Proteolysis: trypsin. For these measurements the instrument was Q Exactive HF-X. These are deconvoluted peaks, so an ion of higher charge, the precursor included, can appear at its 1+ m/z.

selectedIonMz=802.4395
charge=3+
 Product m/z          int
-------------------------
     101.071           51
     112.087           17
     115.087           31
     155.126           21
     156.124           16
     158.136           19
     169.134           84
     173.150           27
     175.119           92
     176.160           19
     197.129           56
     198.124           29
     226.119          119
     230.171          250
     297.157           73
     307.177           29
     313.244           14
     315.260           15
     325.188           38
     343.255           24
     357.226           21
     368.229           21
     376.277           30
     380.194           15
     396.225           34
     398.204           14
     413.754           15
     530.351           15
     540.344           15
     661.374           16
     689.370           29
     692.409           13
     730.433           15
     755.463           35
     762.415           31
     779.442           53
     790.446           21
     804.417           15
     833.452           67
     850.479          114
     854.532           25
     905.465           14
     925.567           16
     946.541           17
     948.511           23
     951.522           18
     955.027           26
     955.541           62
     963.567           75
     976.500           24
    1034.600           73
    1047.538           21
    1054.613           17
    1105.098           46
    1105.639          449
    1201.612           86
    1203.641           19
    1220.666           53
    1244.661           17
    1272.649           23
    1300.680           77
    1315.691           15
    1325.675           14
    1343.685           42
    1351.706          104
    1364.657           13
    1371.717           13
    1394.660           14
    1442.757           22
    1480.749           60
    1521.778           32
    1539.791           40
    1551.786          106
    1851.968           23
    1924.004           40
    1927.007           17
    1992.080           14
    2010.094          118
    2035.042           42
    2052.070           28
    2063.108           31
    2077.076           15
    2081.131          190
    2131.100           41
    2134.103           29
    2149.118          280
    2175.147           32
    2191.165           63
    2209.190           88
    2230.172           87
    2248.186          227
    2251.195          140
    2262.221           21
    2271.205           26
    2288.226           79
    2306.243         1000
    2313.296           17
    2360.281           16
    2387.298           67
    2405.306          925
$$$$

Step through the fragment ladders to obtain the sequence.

Neutral mass 2404.297 Da (precursor m/z 802.4395, 3+).

y series (read from the C-terminus; start 19.018, water plus a proton):
y1 175.119: +156.101 = R
y3 692.409: +517.290 = a gap consistent with C(+57.02) + K(+229.16)
y4 779.442: +87.033 = S
y5 850.479: +71.037 = A
y6 963.567: +113.088 = L/I
y7 1034.600: +71.033 = A
y8 1105.639: +71.039 = A
y9 1220.666: +115.027 = D
y10 1351.706: +131.040 = M
y11 1480.749: +129.043 = E
y12 1551.786: +71.037 = A
y14 2010.094: +458.308 = a gap consistent with K(+229.16) + T
y15 2081.131: +71.037 = A
y16 2209.190: +128.059 = Q
y17 2306.243: +97.053 = P
How far from the last y ion to MH+? 99.06 = V

Reading from the N-terminal end, the b series starts at a proton (1.007):
b2 197.129: +196.122 = a gap consistent with P + V
b3 325.188: +128.059 = Q
b4 396.225: +71.037 = A
b6 854.532: +458.307 = a gap consistent with K(+229.16) + T
b7 925.567: +71.035 = A
b8 1054.613: +129.046 = E
b10 1300.680: +246.067 = a gap consistent with D + M
b11 1371.717: +71.037 = A
b12 1442.757: +71.040 = A

Result: VPQA{458.307}AEMDAALAS{517.290}R, incomplete where a mass is shown. Read L as L or I.

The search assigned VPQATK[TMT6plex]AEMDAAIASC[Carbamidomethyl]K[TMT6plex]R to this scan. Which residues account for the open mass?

The gap of 458.307 is TK[TMT6plex], calculated 458.306.
The gap of 517.290 is C[Carbamidomethyl]K[TMT6plex], calculated 517.289.
Calculated mass 2404.297 Da; observed 2404.297 Da.

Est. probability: 0.99
Fragment annotation:
101.07,Imm-Q
112.09,Imm-R-NH3
169.13,a2
175.12,y1
197.13,b2
198.12,int PQ-CO
226.12,int PQ
230.17,cleaved tag
297.16,int PQA
307.18,b3-H2O
325.19,b3
368.23,a4
396.23,b4
398.20,int PQAT
530.35,int ATK[TMT6plex]
692.41,y3
755.46,int PQATK[TMT6plex]
762.42,y4-NH3
779.44,y4
833.45,y5-NH3
850.48,y5
854.53,b6
925.57,b7
946.54,y6-NH3
955.03,y13(2+)
963.57,y6
1034.60,y7
1054.61,b8
1105.10,y16(2+)
1105.64,y8
1203.64,y9-NH3
1220.67,y9
1300.68,b10
1351.71,y10
1371.72,b11
1442.76,b12
1480.75,y11
1551.79,y12
1992.08,y14-H2O
2010.09,y14
2063.11,y15-H2O
2081.13,y15
2191.17,y16-H2O
2209.19,y16
2288.23,y17-H2O
2306.24,y17
2405.31,prec